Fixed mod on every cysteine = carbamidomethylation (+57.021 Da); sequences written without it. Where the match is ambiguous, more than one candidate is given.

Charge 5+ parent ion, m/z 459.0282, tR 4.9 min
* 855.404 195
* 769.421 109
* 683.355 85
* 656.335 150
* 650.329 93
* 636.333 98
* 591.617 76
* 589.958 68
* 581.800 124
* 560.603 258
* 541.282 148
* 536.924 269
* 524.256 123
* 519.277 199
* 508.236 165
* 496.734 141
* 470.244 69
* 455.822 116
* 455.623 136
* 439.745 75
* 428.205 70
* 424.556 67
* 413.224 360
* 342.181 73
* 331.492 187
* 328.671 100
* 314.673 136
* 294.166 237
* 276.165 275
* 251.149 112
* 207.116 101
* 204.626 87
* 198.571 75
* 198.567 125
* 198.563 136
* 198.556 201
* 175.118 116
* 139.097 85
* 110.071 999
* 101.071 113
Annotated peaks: 101.071 [imm(Q)], 110.071 [imm(H)], 175.118 [y1], 207.116 [y3 2+], 251.149 [HL internal], 276.165 [y2], 294.166 [b2], 328.671 [b5 2+], 331.492 [y9 3+], 342.181 [y6 2+], 413.224 [y3], 428.205 [y8 2+], 455.623 [p-NH3 5+], 455.822 [p-NH3 5+ iso1], 496.734 [y9 2+], 508.236 [y13 3+], 519.277 [b4], 524.256 [y4-NH3], 536.924 [b13 3+], 541.282 [y4], 560.603 [b14 3+], 581.800 [b9 2+], 591.617 [y15 3+], 650.329 [b10 2+], 656.335 [b5], 683.355 [y6], 769.421 [b6], 855.404 [y8]
Sequence: RHPQHLHQQHHGDAAQHTR
Posterior probability: 0.99
Modifications: none
Formula: C95H143N41O27
Error: -1.3 ppm
Taxon: Homo sapiens

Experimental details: Source organism: Homo sapiens. Conditions of this sample: strain: HEK293; material: cells; method: SILAC labelling; fraction: 11. Digestion was done with trypsin. Peptides were fragmented with HCD.